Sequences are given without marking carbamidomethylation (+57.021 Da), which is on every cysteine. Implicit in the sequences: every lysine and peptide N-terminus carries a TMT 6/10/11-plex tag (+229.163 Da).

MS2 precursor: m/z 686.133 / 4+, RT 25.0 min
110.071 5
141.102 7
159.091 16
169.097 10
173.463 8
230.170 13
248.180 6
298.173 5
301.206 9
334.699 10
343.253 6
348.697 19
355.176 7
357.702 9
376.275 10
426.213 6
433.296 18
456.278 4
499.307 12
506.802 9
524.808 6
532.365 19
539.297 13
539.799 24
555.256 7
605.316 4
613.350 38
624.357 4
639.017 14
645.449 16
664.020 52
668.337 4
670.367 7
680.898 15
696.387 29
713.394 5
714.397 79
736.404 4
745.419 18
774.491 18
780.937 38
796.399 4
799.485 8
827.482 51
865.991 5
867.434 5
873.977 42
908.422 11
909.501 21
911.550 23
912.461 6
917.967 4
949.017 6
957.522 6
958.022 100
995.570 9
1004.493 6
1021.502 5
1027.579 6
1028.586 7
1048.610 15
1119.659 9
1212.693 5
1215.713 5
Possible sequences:
1) APTNTLPAWAELQAHHEIVGK - 99%
Formula: C119[13C]8H199N31[15N]2O34 | Calculated mass: 2740.5066 Da | Explained intensity: 72% | Bond coverage: 18 of 20 | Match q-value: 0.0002 | Protein: Glucose-6-phosphate isomerase (CTHT_0035120, G0S6P5) | Protein positions: 2-22 | Order not fixed by the main ion series: P2-T3, Q13-A14
Annotation:
y15(2+): 958.022
b5: 714.397
b6: 827.482
y13(2+): 873.977
y12(2+): 780.937
b4: 613.350
b5-18: 696.387
y6: 911.550
y14(2+): 909.501
y3: 532.365
y2: 433.296
y11(2+): 745.419
y5: 774.491
immonium W: 159.091
y4: 645.449
y10(2+): 680.898
y7: 1048.610
y15(3+): 639.017
tag ion: 230.170
b3: 499.307
int PA: 169.097
y1: 376.275
b1: 301.206
b8: 995.570
a6: 799.485
int PA-28: 141.102
int PAWAE: 555.256
int PAW: 355.176
y7(2+): 524.808
y15-18(2+): 949.017
int PAWA: 426.213
immonium H: 110.071
y6(2+): 456.278
y9(2+): 624.357
int PAWAEL: 668.337

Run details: Organism: Thermochaetoides thermophila. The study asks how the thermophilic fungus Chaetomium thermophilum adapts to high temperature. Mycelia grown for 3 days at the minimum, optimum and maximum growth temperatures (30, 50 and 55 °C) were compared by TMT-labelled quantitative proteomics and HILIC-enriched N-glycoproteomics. Proteolysis: trypsin. The instrument in this experiment was Q Exactive Plus; ions were fragmented by HCD.